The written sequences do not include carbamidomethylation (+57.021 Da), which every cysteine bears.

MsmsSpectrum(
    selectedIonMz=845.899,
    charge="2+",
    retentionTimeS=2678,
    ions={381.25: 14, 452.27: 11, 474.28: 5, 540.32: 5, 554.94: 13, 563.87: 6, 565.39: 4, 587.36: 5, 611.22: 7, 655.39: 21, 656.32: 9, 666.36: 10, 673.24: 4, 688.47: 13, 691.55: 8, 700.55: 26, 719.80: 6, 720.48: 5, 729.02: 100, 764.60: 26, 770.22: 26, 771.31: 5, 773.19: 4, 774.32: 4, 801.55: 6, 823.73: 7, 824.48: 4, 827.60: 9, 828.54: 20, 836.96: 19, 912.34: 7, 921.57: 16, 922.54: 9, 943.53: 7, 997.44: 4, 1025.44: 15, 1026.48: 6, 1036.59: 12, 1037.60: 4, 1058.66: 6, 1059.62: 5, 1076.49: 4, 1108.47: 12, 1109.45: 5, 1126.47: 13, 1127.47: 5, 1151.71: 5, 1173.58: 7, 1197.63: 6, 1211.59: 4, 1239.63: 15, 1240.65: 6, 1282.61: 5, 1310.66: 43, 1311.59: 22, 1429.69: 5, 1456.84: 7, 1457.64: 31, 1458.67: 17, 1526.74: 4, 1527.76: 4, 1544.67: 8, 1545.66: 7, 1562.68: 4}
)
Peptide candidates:
1. YAGPEDDAAITLAFSK, carrying a sodium ion in place of a proton (+21.982 Da) at an undetermined site - highly likely, 90%
From protein: DNA topoisomerase 2-beta (TOP2B, Q02880)
Peak annotations: [(381.25, "y3"), (452.27, "y4"), (540.32, "b5"), (565.39, "y5"), (655.39, "b6"), (656.32, "b6+i"), (666.36, "y6"), (700.55, "y13(2+)"), (729.02, "y14(2+)"), (764.60, "y15(2+)"), (770.22, "b7"), (771.31, "b7+i"), (836.96, "parent-H2O(2+)"), (912.34, "b9"), (921.57, "y9"), (922.54, "y9+i"), (997.44, "a10"), (1025.44, "b10"), (1026.48, "b10+i"), (1036.59, "y10"), (1037.60, "y10+i"), (1108.47, "b11-H2O"), (1109.45, "b11-H2O+i"), (1126.47, "b11"), (1127.47, "b11+i"), (1151.71, "y11"), (1211.59, "a12"), (1239.63, "b12"), (1240.65, "b12+i"), (1282.61, "a13"), (1310.66, "b13"), (1311.59, "b13+i"), (1429.69, "a14"), (1456.84, "y14"), (1457.64, "b14"), (1458.67, "b14+i"), (1526.74, "b15-H2O"), (1544.67, "b15"), (1545.66, "b15+i")]

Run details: Sample species: Homo sapiens. Conditions of this sample: strain: HEK293 (protein source); material: recombinant deubiquitinated TOP2B protein, gel band; treatment: ERK2 kinase; method: nano C18 LC-MS/MS, LTQ-Orbitrap Velos Pro, CID top-10. Enzyme used for proteolysis: trypsin. These are CID spectra. The fragment scans are low resolution (about ±0.5 m/z).